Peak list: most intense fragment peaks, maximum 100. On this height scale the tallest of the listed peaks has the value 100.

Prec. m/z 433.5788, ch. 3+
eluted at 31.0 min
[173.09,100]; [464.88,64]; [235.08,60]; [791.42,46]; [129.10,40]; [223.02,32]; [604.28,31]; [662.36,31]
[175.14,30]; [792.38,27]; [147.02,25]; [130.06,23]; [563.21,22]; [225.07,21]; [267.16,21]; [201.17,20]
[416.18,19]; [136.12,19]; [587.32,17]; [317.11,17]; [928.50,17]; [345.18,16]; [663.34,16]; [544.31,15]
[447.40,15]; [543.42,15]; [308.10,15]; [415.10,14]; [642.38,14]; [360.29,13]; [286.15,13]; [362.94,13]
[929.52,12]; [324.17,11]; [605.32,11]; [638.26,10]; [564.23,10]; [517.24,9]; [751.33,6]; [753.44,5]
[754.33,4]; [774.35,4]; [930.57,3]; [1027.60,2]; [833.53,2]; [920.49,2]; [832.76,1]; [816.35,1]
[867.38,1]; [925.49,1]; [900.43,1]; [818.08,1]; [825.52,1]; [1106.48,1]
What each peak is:
ion	m/z
y1+	175.14
y3+	416.18
y4+	563.21
y5+	662.36
y6+	791.42
y7+	928.50
y7++	464.88
y8+	1027.60
b2+	201.17
y2-NH3+	286.15
y6-NH3+	774.35
a2+	173.09
y4+ iso1	564.23
y5+ iso1	663.34
y6+ iso1	792.38
y7+ iso1	929.52
Putative peptide: TVAVHEVFLQR
Estimated probability: 0.99
PTMs: none
Molecular formula: C59H95N17O16
Precursor mass error: +0.2 ppm
Backbone bonds with an ion: 8 of 10
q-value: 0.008
Observed mass: 1297.715 Da

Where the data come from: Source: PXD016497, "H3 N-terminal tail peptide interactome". The analysed material came from Xenopus laevis. Conditions of this sample: material: egg extract; extract: biotinylated H3.3 N-terminal tail peptide pull-down, streptavidin beads. The proteins had been digested by trypsin. Data were collected with HCD fragmentation on Orbitrap Fusion. Low-resolution MS/MS; allow 0.5 m/z on fragment masses.